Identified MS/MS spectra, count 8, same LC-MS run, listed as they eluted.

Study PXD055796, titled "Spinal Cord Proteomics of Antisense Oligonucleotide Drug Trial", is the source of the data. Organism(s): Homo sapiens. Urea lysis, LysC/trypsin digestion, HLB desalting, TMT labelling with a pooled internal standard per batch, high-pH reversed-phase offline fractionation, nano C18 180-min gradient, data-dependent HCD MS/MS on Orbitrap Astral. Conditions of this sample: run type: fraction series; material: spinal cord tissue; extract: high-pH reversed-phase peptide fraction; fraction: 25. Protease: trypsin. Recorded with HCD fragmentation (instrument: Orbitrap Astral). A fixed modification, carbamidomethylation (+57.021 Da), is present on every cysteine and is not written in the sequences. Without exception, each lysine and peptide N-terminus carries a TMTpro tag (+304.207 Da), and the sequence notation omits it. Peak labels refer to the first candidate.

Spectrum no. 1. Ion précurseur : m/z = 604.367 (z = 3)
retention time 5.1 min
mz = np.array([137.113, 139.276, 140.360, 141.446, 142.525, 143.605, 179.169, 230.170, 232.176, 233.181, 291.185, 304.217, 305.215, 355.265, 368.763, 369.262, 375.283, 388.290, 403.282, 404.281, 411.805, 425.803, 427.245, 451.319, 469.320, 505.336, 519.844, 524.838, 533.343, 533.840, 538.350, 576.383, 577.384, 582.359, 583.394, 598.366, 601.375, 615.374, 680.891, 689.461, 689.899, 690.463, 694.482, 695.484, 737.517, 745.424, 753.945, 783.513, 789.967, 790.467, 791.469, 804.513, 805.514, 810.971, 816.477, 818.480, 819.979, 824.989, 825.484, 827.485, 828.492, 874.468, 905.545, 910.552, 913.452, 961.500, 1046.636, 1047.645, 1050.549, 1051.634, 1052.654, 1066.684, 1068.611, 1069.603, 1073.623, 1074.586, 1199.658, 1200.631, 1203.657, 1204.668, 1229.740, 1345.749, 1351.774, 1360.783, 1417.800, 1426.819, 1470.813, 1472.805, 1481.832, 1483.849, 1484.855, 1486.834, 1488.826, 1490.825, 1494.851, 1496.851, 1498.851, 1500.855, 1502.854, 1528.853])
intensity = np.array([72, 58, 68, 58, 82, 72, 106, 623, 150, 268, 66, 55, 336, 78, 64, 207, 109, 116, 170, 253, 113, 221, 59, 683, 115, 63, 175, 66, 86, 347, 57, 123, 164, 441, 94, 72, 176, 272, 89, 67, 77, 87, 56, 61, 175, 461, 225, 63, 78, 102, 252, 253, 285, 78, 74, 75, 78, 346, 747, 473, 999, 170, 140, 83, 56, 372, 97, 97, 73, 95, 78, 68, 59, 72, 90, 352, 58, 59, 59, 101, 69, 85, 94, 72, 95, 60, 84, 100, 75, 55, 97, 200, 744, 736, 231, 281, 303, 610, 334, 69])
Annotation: 451.319 = y1 +K; 582.359 = y2 +M; 745.424 = y3 +Y; 874.468 = y4 +E; 961.500 = y5 +S; 1074.586 = y6 +L; 737.517 = b1 +K; 369.262 = b1++; 425.803 = b2++ +L; 469.320 = b3++ +S; 1066.684 = b4 +E; 533.840 = b4++; 1229.740 = b5 +Y; 615.374 = b5++; 1360.783 = b6 +M; 680.891 = b6++; 524.838 = b4-H2O++; 598.366 = prec-H2O+++; 305.215 = tag ion
Candidate: KLSEYMK, firm, 99%

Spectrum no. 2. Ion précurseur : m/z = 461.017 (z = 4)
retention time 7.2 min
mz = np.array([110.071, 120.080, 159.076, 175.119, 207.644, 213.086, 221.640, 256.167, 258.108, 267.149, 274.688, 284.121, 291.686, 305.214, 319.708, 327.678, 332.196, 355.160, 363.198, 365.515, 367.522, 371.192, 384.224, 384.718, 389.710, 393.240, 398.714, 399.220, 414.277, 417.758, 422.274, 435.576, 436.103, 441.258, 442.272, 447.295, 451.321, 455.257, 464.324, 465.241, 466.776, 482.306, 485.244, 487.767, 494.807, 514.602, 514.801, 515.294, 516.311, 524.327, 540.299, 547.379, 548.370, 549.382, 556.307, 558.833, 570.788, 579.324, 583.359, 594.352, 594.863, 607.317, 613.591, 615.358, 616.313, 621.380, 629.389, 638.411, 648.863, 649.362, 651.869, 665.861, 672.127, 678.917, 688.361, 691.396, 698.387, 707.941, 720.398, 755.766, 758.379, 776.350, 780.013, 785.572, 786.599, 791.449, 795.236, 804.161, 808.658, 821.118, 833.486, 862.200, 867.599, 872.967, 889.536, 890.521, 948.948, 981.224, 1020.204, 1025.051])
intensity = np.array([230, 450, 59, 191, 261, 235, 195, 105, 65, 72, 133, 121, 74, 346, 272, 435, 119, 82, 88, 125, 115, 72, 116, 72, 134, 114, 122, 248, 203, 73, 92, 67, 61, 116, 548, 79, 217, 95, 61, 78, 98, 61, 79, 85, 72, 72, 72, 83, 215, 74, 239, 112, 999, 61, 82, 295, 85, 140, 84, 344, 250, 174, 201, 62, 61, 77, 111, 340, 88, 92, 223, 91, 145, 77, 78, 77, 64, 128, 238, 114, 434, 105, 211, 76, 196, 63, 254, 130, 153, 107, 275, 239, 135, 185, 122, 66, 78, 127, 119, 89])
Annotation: 175.119 = y1 +R; 638.411 = y5; 319.708 = y5++; 393.240 = y6++ +F; 466.776 = y7++ +F; 558.833 = y9++ +AL; 594.352 = y10++ +A; 651.869 = y11++ +D; 442.272 = b1 +H; 221.640 = b1++; 327.678 = b3++ +PD; 363.198 = b4++ +A; 398.714 = b5++ +A; 455.257 = b6++ +L; 524.327 = y4-NH3; 621.380 = y5-NH3; 514.801 = y8-NH3++; 691.396 = y12-H2O++; 389.710 = b5-H2O++; 414.277 = a1; 256.167 = internal-AAL; 258.108 = internal-DAA; 284.121 = internal-PDA; 332.196 = internal-ALF; 355.160 = internal-PDAA; 371.192 = internal-DAAL; 110.071 = imm H; 120.080 = imm F; 305.214 = tag ion
Candidate: HPDAALFFPPLRR, firm, 99%

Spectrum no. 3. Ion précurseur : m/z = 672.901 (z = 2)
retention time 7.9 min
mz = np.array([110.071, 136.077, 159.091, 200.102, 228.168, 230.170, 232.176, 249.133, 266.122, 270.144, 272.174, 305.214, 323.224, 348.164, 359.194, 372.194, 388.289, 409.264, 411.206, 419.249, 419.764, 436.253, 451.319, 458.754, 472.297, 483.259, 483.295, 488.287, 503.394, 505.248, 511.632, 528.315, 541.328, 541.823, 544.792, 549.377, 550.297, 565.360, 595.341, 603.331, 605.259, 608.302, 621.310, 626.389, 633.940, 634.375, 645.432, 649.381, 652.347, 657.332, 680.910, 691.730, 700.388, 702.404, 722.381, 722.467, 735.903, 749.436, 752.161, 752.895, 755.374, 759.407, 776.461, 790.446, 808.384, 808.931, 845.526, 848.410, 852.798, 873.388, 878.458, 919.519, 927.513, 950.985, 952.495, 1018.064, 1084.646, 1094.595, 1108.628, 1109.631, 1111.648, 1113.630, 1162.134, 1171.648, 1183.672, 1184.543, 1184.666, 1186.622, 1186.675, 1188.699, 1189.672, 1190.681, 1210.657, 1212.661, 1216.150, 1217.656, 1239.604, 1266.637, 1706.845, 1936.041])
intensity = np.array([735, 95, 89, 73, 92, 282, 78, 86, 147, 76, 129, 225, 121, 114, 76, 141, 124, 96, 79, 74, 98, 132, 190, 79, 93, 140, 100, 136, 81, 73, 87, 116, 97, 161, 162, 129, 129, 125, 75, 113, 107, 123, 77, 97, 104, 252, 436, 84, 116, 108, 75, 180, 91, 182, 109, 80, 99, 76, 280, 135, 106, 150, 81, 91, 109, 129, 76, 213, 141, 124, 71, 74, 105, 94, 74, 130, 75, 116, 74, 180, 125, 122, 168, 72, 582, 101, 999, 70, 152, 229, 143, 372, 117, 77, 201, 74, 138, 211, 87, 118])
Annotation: 272.174 = y2 +PR; 472.297 = y4 +TV; 603.331 = y5 +M; 700.388 = y6 +P; 927.513 = y8 +LN; 645.432 = b3 +ILN; 503.394 = a2
Candidate: ILNPMTVPR, good, 90%

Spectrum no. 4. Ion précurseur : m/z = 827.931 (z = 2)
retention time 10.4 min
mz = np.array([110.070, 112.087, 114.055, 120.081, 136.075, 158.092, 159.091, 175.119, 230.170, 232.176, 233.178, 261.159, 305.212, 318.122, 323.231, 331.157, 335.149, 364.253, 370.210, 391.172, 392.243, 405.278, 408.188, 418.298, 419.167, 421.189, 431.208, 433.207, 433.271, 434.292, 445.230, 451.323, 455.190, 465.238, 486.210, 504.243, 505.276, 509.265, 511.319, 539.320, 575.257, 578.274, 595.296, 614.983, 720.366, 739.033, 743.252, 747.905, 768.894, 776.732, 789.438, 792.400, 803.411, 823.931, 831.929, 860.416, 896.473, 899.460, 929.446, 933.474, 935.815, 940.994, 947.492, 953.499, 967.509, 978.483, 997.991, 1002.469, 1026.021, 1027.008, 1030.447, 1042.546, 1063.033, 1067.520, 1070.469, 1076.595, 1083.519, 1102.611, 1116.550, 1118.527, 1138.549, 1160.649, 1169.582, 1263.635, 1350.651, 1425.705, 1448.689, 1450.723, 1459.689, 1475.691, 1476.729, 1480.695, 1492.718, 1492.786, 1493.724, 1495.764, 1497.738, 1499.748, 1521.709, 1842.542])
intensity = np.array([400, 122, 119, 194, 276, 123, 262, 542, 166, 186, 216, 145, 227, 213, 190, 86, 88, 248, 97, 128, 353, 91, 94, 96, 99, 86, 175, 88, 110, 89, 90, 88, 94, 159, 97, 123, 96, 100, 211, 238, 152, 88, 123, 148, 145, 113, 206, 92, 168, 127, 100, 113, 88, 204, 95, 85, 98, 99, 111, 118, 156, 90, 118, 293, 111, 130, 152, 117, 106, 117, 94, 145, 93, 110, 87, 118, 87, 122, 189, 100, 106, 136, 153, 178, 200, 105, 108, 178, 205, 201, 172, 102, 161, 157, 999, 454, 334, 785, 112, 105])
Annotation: 175.119 = y1 +R; 335.149 = y2 +C; 595.296 = y4 +FL; 896.473 = y7 +STL; 953.499 = y8 +G; 1116.550 = y9 +Y; 1263.635 = y10 +F; 392.243 = b1 +S; 539.320 = b2 +F; 947.492 = b6; 158.092 = y1-NH3; 318.122 = y2-NH3; 431.208 = y3-NH3; 578.274 = y4-NH3; 792.400 = y6-NH3; 1042.546 = b7-H2O; 364.253 = a1; 511.319 = a2; 421.189 = internal-FLC; 112.087 = imm R-NH3; 120.081 = imm F; 136.075 = imm Y
Candidate: SFYGSTLFLCR, firm, 99%

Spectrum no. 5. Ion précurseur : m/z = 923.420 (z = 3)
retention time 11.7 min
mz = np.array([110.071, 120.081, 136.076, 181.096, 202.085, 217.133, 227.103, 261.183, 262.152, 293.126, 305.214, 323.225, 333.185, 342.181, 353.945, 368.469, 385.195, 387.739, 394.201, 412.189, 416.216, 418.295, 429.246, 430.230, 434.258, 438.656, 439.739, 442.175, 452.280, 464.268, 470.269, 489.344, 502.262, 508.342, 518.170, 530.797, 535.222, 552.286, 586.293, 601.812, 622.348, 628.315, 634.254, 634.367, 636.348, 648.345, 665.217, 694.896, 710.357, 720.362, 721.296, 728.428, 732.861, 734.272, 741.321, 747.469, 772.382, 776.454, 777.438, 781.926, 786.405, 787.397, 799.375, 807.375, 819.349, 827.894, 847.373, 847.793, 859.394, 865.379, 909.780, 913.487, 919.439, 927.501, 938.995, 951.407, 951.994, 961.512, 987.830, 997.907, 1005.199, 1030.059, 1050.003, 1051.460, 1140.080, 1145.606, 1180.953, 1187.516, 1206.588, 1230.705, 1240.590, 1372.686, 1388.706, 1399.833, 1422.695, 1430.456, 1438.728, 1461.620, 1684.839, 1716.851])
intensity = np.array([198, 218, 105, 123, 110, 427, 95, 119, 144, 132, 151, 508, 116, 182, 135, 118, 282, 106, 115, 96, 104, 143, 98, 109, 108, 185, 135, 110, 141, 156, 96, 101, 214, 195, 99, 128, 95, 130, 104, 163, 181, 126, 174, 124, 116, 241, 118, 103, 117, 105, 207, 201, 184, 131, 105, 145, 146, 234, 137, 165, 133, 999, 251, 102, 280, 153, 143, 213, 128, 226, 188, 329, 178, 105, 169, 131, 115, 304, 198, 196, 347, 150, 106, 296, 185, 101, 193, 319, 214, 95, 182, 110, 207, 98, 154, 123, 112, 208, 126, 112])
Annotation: 262.152 = y2 +SR; 333.185 = y3 +A; 819.349 = y6 +CYY; 1187.516 = y10; 452.280 = b1 +F; 787.397 = b4 +STM(+15.99); 622.348 = b3-H2O; 120.081 = imm F; 136.076 = imm Y; 305.214 = tag ion
Candidate: FSTM(+15.99)PFLYCNPGDVCYYASR, good, 90%

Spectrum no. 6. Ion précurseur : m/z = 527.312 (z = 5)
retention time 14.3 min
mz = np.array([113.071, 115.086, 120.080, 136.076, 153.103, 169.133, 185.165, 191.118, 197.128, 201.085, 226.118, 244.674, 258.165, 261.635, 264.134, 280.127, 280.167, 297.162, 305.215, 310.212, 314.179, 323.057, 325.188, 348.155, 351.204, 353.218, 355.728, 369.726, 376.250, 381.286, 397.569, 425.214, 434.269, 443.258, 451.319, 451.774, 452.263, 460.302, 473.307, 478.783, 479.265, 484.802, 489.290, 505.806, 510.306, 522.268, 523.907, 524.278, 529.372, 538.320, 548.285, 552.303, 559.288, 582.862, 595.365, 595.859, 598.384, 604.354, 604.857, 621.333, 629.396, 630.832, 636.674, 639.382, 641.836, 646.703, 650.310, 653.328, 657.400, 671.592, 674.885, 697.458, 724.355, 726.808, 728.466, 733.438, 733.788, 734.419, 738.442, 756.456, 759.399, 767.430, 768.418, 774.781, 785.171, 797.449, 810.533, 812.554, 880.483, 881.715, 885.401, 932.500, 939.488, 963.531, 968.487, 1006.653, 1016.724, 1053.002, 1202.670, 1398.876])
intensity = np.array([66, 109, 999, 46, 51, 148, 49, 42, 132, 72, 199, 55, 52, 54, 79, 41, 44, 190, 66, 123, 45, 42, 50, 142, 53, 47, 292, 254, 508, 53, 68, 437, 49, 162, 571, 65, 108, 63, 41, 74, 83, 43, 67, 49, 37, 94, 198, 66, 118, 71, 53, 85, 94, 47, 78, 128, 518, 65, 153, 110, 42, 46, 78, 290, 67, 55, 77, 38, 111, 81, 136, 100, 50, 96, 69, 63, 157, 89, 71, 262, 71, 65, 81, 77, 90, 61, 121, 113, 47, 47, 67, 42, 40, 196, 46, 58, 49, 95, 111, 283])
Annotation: 451.319 = y1 +K; 598.384 = y2 +F; 697.458 = y3 +V; 810.533 = y4 +L; 1006.653 = y6 +PV; 452.263 = y18^5; 376.250 = b1 +A; 473.307 = b2 +P; 657.400 = b4 +PS; 756.456 = b5 +V; 1202.670 = b9; 639.382 = b4-H2O; 738.442 = b5-H2O; 629.396 = a4; 728.466 = a5; 523.907 = prec-NH3^5; 310.212 = internal-PVL; 325.188 = internal-VPQ; 348.155 = internal-FAE; 425.214 = internal-PQAQ; 522.268 = internal-PQAQP; 621.333 = internal-PQAQPV; 120.080 = imm F; 305.215 = tag ion
Candidate: APPSVFAEVPQAQPVLVFK, firm, 99%

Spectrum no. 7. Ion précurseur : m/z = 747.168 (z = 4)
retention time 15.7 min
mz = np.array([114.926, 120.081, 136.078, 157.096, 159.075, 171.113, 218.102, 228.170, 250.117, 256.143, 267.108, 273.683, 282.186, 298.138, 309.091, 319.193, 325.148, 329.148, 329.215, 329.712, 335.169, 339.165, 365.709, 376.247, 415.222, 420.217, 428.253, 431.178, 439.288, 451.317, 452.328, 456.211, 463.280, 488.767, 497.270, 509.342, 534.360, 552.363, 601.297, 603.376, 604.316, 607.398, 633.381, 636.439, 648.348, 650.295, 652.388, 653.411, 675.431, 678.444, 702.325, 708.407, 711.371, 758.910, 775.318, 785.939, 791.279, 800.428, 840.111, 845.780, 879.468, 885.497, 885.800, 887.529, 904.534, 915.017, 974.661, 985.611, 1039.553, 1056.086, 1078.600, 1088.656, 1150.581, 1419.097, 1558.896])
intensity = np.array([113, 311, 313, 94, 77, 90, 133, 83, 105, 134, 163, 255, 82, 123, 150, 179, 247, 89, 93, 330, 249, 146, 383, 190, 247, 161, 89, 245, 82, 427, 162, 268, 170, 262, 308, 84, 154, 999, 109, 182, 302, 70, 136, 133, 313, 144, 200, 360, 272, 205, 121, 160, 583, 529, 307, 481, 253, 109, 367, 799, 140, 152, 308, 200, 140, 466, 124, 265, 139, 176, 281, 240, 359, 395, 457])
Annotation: 451.317 = y1 +K; 552.363 = y2 +T; 653.411 = y3 +T; 376.247 = b1 +A; 633.381 = b4 +LGS; 1150.581 = b9
Candidate: ALGSDLDSSLASLVGNLGISGTTTK, good, 90%

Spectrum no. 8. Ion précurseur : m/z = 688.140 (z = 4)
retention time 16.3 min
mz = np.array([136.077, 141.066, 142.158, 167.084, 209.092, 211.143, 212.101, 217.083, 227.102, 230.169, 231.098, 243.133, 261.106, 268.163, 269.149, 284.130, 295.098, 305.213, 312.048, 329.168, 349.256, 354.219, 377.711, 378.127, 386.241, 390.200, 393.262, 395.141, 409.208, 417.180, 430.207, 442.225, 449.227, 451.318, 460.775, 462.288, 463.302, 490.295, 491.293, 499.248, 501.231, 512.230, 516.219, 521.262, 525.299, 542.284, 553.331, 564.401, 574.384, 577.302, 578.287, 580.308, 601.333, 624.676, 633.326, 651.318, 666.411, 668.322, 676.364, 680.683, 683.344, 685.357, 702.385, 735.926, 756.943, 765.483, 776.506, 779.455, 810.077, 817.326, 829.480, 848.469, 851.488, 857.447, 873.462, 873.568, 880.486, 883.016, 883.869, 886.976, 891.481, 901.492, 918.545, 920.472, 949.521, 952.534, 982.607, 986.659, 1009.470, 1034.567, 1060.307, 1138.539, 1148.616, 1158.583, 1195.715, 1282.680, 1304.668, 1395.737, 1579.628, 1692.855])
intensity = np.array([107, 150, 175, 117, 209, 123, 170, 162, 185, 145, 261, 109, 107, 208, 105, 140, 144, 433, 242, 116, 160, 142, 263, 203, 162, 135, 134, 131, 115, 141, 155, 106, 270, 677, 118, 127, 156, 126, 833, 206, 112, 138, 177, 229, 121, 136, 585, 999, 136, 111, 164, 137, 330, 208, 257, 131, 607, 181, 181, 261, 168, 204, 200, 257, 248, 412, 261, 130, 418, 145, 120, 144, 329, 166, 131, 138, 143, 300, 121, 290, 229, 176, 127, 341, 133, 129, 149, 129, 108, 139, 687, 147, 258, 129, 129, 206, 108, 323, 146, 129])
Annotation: 451.318 = y1 +K; 564.401 = y2 +I; 883.016 = y13++; 918.545 = y14++ +A; 491.293 = b1 +W; 702.385 = b3 +PN; 1282.680 = b9; 873.568 = y5-NH3; 986.659 = y6-NH3; 685.357 = b3-NH3; 463.302 = a1; 305.213 = tag ion
Candidate: WPNPDAPISSTFELINVIK, good, 90%